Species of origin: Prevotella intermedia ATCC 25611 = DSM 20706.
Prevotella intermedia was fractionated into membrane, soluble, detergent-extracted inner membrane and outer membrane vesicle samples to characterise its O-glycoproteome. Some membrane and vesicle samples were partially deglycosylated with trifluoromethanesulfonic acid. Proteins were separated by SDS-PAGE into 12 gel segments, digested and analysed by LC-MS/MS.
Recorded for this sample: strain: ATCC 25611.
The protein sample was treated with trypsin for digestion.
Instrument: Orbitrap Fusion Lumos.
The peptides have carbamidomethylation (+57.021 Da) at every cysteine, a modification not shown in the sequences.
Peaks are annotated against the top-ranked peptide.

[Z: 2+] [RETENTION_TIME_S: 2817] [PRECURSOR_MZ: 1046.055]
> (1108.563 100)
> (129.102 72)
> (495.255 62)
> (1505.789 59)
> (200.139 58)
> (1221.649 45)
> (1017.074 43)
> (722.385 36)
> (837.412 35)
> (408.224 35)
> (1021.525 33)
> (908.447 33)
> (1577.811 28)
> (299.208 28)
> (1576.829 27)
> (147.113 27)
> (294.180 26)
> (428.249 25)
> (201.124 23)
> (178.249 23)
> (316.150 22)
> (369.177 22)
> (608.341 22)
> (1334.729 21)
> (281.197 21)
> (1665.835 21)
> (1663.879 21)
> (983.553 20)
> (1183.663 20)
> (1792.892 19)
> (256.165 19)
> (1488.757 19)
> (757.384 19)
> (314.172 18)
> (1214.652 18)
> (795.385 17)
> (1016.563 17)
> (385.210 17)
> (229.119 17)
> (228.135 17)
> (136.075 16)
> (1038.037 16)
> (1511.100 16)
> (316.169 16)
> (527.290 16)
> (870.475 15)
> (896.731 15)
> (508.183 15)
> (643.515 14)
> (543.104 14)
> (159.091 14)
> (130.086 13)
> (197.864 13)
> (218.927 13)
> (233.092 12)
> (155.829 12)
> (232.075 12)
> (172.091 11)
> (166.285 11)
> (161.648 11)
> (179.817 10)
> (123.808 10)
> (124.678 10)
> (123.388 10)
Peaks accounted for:
147.113,y1
294.180,y2
408.224,y3
495.255,y4
608.341,y5
722.385,y6
837.412,y7
908.447,y8
1021.525,y9
1108.563,y10
1221.649,y11
1334.729,y12
1505.789,y14
1576.829,y15
1663.879,y16
1792.892,y17
200.139,b2
299.208,b3
428.249,b4
757.384,b8
870.475,b9
983.553,b10
1183.663,b12
129.102,y1-H2O
130.086,y1-NH3
1488.757,y14-NH3
281.197,b3-H2O
527.290,b11-NH3^2+
201.124,int. LS
228.135,int. NL
229.119,int. VE
316.150,int. VES
What it could be: {"AKVESAGNLLSIADNLSNFK": "weak, 50%", "AKVESAGNLLSLADNLSNFK": "weak, 50%"}
These differ only by I and L, which have the same mass.
Measured neutral mass: 2090.095 Da